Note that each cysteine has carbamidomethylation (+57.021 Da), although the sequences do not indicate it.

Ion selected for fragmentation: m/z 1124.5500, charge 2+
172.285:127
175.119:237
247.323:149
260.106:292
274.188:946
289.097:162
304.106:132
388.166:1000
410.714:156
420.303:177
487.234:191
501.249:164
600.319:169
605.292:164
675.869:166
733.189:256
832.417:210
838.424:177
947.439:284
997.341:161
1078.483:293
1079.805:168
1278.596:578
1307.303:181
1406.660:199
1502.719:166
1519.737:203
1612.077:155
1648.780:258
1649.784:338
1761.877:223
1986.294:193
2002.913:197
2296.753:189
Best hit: VCQVLELQSLMDNLSEDVR, almost certain, 99%
Mods: only the fixed ones; Molecular formula: C93H158N26O34S2; Calculated monoisotopic mass: 2247.0875 Da; Matched intensity: 70%; Bond coverage: 13 of 18; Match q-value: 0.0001; Neutral mass: 2247.085 Da; Order not fixed by the main ion series: V1-C2, S9-L10, N13-L14, S15-D17
Peak assignments: 175.119 (y1) | 260.106 (b2) | 274.188 (y2) | 289.097 (CQ internal) | 388.166 (b3) | 487.234 (b4) | 501.249 (CQVL internal) | 600.319 (b5) | 605.292 (y5) | 832.417 (y7) | 947.439 (y8) | 1078.483 (y9) | 1278.596 (y11) | 1406.660 (y12) | 1502.719 (y13-NH3) | 1519.737 (y13) | 1648.780 (y14) | 1649.784 (y14 isotope) | 1761.877 (y15)

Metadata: Digested with trypsin. Instrument used: Q Exactive.